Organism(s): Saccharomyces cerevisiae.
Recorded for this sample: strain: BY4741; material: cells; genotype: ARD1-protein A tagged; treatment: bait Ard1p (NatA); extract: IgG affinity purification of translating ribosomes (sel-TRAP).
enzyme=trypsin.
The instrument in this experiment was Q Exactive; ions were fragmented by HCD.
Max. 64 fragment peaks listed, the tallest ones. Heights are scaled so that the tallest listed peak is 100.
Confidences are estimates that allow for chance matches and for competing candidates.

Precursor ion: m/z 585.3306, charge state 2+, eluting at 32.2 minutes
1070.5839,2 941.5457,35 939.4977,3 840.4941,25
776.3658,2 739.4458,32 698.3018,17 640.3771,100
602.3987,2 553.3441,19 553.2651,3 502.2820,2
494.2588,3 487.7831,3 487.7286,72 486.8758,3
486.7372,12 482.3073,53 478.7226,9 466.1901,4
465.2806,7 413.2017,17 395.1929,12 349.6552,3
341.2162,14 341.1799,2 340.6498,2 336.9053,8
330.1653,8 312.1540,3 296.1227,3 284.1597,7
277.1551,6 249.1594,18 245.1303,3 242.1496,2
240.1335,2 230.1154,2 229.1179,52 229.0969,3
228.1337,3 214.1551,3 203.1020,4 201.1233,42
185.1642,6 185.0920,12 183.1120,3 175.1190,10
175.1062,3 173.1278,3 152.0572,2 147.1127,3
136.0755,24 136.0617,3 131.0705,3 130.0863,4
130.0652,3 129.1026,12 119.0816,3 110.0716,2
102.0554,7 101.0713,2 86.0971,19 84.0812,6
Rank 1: VETTVSAPPIR, confident, 99%
Modifications: none
Elemental formula: C51H88N14O17
Calculated monoisotopic mass: 1168.6452 Da
Precursor mass error: +1.2 ppm
Explained intensity: 59%
Cleavages seen: 8 of 10
Taxon: Saccharomyces cerevisiae
Stretches of unproven order: P8-I10
Fragment annotation: 86.0971 is immonium L/I, 102.0554 is immonium E, 175.1062 is int TT-CO, 175.1190 is y1, 185.0920 is int TT-H2O, 201.1233 is a2, 203.1020 is int TT, 229.1179 is b2, 312.1540 is b3-H2O, 330.1653 is b3, 413.2017 is b4-H2O, 465.2806 is y4-NH3, 482.3073 is y4, 553.3441 is y5, 640.3771 is y6, 739.4458 is y7, 840.4941 is y8, 941.5457 is y9, 1070.5839 is y10